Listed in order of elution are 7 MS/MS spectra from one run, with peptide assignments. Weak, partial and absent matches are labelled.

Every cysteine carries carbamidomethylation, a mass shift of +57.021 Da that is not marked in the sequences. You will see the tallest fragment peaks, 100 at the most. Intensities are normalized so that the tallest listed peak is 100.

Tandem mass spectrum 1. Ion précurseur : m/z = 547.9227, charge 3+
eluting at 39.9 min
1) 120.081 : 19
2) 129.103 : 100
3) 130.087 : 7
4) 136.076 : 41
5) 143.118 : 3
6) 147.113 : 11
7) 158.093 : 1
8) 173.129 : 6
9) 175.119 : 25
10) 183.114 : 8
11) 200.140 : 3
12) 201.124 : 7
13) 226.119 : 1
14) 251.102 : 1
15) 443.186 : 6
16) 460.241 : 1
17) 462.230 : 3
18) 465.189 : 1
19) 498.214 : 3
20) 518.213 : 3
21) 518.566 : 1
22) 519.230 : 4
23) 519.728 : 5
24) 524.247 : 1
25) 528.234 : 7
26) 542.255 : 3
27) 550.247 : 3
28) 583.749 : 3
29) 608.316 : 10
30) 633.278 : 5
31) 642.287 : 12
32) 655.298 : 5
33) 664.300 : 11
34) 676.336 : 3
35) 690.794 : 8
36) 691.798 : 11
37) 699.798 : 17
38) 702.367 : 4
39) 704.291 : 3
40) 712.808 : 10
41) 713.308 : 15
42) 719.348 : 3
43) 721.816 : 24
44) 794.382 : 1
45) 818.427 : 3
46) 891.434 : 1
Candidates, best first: {"AKDVEAVPGEGFQTR plus a calcium ion in place of two protons (+37.947 Da), site not determined": "35%"}
Fragment assignments: 175.119: y1 | 608.316: y5 | 465.189: y8^2+ | 550.247: y10^2+ | 664.300: y12^2+ | 721.816: y13^2+ | 524.247: y14^3+ | 200.140: b2 | 158.093: y1-NH3 | 655.298: y12-H2O^2+ | 712.808: y13-H2O^2+ | 713.308: y13-NH3^2+ | 183.114: b2-NH3 | 120.081: immonium F

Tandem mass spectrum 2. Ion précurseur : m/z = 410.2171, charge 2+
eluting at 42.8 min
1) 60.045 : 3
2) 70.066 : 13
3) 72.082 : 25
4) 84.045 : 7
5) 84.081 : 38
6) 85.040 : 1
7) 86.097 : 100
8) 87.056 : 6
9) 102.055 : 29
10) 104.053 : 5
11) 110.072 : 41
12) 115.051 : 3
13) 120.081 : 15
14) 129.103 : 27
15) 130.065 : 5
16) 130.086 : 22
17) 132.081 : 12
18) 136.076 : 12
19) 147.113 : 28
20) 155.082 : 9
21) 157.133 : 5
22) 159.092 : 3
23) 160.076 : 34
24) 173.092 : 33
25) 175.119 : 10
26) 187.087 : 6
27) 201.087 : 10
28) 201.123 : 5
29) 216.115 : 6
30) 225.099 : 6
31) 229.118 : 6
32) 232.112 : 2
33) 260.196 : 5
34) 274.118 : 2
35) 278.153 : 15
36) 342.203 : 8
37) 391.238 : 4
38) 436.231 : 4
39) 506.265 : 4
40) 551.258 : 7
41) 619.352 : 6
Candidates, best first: {"AEIDLMK": "99%"}
Chemical formula: C35H62N8O12S | Theoretical neutral mass: 818.4208 Da | Precursor error: -1.4 ppm | Share of listed intensity explained: 58% | Bonds covered: 5 of 6 | Order taken from the database: A1-E2
Fragment assignments: 147.113: y1 | 278.153: y2 | 391.238: y3 | 506.265: y4 | 619.352: y5 | 201.087: b2 | 129.103: y1-H2O | 130.086: y1-NH3 | 173.092: a2 | 342.203: internal-IDL | 84.045: immonium E-H2O | 84.081: immonium K-NH3 | 86.097: immonium L/I | 102.055: immonium E | 104.053: immonium M

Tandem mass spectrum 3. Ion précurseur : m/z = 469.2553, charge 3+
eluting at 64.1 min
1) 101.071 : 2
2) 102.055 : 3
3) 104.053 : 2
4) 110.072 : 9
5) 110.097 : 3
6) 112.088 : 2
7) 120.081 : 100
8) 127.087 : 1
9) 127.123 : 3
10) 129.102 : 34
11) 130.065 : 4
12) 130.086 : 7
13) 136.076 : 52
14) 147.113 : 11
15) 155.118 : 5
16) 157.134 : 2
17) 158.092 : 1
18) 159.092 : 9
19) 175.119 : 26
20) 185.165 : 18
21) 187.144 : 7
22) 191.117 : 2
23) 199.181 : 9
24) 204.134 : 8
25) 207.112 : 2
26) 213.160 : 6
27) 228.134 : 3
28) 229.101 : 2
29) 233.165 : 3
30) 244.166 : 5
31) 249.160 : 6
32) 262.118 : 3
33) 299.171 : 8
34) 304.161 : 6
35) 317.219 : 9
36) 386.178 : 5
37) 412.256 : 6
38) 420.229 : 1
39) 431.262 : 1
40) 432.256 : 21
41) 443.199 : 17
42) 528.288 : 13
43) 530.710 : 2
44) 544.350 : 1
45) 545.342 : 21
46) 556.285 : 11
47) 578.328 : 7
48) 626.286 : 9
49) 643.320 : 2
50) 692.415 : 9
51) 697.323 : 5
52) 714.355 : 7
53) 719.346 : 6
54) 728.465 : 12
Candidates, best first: {"[+26.0157]-KMELDAFLKER": "75%"}
Fragment assignments: 175.119: y1 | 304.161: y2 | 432.256: y3 | 545.342: y4 | 692.415: y5 | 155.118: b1 | 528.288: b4 | 643.320: b5 | 714.355: b6 | 158.092: y1-NH3 | 626.286: b5-NH3 | 697.323: b6-NH3 | 127.123: a1 | 102.055: immonium E | 104.053: immonium M | 112.088: immonium R-NH3 | 120.081: immonium F

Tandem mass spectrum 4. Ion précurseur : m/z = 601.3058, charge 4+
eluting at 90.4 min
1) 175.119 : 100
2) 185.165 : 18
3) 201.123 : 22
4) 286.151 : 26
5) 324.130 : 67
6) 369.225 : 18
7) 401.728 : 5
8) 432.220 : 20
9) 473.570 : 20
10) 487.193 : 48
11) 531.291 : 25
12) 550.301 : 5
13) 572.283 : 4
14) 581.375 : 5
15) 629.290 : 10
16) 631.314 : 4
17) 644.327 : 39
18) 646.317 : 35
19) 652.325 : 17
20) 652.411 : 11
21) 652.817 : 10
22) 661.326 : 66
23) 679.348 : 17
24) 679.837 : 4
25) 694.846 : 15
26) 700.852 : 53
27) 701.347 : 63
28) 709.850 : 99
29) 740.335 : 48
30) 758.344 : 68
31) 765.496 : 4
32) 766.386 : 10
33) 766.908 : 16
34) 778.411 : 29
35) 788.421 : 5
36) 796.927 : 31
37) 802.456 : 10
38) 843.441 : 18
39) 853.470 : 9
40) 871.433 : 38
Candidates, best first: {"DAHYLTGLLPPVILSQDVQER, carrying a calcium ion in place of two protons (+37.947 Da) at an undetermined site": "40%"}
Fragment assignments: 175.119: y1 | 432.220: y3 | 531.291: y4 | 661.326: y11^2+ | 709.850: y12^2+ | 766.386: y13^2+ | 324.130: b3 | 487.193: b4 | 758.344: b7 | 871.433: b8 | 286.151: y2-H2O | 652.325: y11-H2O^2+ | 652.817: y11-NH3^2+ | 700.852: y12-H2O^2+ | 701.347: y12-NH3^2+ | 740.335: b7-H2O | 843.441: a8 | 201.123: internal-LS

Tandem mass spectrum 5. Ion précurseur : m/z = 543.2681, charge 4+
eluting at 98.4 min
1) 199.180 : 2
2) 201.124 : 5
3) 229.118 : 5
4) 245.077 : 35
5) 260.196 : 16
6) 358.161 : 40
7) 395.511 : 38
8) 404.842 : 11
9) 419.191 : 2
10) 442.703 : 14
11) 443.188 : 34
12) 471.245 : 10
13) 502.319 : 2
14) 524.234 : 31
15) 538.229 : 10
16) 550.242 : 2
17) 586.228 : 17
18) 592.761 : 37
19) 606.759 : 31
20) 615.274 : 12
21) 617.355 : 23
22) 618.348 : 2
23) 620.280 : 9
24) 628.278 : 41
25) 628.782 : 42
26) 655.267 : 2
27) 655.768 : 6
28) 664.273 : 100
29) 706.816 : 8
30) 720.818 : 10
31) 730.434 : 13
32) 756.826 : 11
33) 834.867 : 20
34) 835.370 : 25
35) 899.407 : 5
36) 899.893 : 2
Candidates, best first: {"GVSQAGVQFYHDLIDELIK with a calcium ion in place of two protons (+37.947 Da); the site is not settled": "40%"}
Fragment assignments: 260.196: y2 | 502.319: y4 | 617.355: y5 | 730.434: y6 | 664.273: b12^2+ | 720.818: b13^2+ | 834.867: b15^2+ | 899.407: b16^2+ | 655.267: b12-H2O^2+ | 655.768: b12-NH3^2+ | 358.161: internal-IDE | 471.245: internal-LIDE | 835.370: b15^2+ isotope

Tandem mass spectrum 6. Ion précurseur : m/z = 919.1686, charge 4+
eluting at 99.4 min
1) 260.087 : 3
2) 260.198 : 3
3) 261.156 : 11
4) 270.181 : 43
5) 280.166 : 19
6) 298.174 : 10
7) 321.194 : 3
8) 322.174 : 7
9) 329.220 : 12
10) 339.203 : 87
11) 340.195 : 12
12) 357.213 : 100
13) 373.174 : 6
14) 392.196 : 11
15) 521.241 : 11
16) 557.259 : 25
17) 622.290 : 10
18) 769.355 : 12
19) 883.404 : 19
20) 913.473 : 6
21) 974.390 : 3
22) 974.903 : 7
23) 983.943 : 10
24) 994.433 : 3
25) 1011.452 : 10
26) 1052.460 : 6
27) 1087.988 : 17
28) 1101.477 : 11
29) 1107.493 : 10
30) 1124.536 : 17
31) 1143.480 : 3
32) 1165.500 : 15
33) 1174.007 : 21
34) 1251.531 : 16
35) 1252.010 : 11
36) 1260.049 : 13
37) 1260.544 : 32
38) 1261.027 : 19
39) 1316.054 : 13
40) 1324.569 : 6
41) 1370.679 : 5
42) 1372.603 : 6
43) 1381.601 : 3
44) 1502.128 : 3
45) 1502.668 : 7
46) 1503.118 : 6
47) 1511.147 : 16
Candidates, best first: {"DKLPSIGSDLEGDGDAHMNALEFVLQNFTEMNK, carrying a potassium ion in place of a proton (+37.956 Da) at an undetermined site": "90%"}
Fragment assignments: 261.156: y2 | 392.196: y3 | 521.241: y4 | 622.290: y5 | 769.355: y6 | 883.404: y7 | 1011.452: y8 | 1124.536: y9 | 1370.679: y11 | 983.943: y16^2+ | 1052.460: y17^2+ | 1087.988: y18^2+ | 1174.007: y20^2+ | 1260.049: y22^2+ | 1324.569: y23^2+ | 357.213: b3 | 913.473: b9 | 994.433: y8-NH3 | 1107.493: y9-NH3 | 1165.500: y20-NH3^2+ | 1251.531: y22-NH3^2+ | 1316.054: y23-NH3^2+ | 1372.603: y24-NH3^2+ | 1502.128: y27-NH3^2+ | 339.203: b3-H2O | 1143.480: b22-H2O^2+ | 329.220: a3 | 260.087: internal-GSD | 280.166: internal-LPS-H2O | 298.174: internal-LPS | 373.174: internal-IGSD | 557.259: internal-PSIGSD | 1260.544: y22^2+ isotope

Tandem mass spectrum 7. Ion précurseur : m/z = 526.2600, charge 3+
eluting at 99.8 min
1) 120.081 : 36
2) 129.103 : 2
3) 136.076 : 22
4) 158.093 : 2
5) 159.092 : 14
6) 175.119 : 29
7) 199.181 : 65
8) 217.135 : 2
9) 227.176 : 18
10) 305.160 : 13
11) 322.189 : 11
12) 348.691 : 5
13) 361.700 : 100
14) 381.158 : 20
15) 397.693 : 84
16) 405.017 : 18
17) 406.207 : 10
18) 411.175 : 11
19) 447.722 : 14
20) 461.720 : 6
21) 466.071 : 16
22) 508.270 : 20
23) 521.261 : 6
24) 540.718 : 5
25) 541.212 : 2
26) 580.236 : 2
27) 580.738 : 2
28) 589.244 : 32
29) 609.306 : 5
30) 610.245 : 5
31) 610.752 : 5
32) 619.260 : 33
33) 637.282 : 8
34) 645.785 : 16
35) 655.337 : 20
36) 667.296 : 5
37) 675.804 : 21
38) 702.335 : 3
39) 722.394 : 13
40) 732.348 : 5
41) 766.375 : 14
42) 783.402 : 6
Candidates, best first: {"LILPFGDQFWFR, carrying a calcium ion in place of two protons (+37.947 Da) at an undetermined site": "90%"}
Fragment assignments: 175.119: y1 | 322.189: y2 | 508.270: y3 | 655.337: y4 | 783.402: y5 | 619.260: y9^2+ | 675.804: y10^2+ | 732.348: y11^2+ | 227.176: b2 | 158.093: y1-NH3 | 305.160: y2-NH3 | 766.375: y5-NH3 | 610.752: y9-NH3^2+ | 667.296: y10-NH3^2+ | 199.181: a2 | 120.081: immonium F | 159.092: immonium W

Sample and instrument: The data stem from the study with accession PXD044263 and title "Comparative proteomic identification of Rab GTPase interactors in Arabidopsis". Organism: Arabidopsis thaliana. Liquid-grown seedling roots treated with NAA; DTSSP crosslinking, microsome solubilisation in CHAPS, anti-GFP magnetic bead co-IP; short SDS-PAGE, in-gel trypsin digestion; C18 nanoLC 60 min gradient, Q Exactive HF, top-12 HCD. Sample details: strain: Col-0; material: roots; treatment: naphthyl acetic acid; dose: 5 µM; time: 3 days after treatment (17 days growth); medium: 0.3x Murashige and Skoog, 1% sucrose, liquid; extract: anti-GFP co-immunoprecipitation of crosslinked microsomes. Enzyme used for proteolysis: trypsin.